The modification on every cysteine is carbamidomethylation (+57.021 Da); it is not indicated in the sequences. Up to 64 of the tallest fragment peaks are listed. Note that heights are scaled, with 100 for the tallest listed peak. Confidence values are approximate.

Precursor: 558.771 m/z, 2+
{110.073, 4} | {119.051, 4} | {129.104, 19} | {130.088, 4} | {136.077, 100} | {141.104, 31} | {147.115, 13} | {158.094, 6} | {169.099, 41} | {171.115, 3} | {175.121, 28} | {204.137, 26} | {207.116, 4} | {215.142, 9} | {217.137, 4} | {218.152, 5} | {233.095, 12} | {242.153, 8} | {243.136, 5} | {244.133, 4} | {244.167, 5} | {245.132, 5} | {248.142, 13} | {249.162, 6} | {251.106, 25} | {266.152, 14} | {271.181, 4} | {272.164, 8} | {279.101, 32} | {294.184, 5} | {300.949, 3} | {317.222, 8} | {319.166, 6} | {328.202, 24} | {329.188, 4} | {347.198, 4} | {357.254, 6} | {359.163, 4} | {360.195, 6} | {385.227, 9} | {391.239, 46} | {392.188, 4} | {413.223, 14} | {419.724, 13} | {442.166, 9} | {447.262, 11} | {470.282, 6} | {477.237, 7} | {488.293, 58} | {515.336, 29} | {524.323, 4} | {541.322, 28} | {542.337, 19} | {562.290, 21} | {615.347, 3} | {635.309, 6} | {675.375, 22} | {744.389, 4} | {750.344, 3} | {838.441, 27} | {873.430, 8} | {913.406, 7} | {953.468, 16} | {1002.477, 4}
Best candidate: YDYLDKDGK - 0.99
Modifications: none | Calculated monoisotopic mass: 1115.5135 Da | Matched intensity: 41% | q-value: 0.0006 | Neutral mass: 1115.527 Da | Termini: one end was not made by the enzyme | Residues the ladder does not order: none
Ion assignments: y1-H2O at 129.104; y1-NH3 at 130.088; Y immonium at 136.077; y1 at 147.115; y2 at 204.137; a2 at 251.106; b2 at 279.101; y3 at 319.166; y6-H2O++ at 329.188; DKD internal at 359.163; DYL internal at 392.188; y7++ at 419.724; b3 at 442.166; y4 at 447.262; y8++ at 477.237; y5 at 562.290; y6 at 675.375; y7 at 838.441; b7 at 913.406; y8 at 953.468

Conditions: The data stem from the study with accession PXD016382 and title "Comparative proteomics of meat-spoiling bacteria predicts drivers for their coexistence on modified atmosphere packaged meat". The sample: material: bacterial cells; medium: meat simulation medium; time: exponential growth phase. Enzyme: trypsin. Instrument: Q Exactive HF-X; fragmentation: HCD.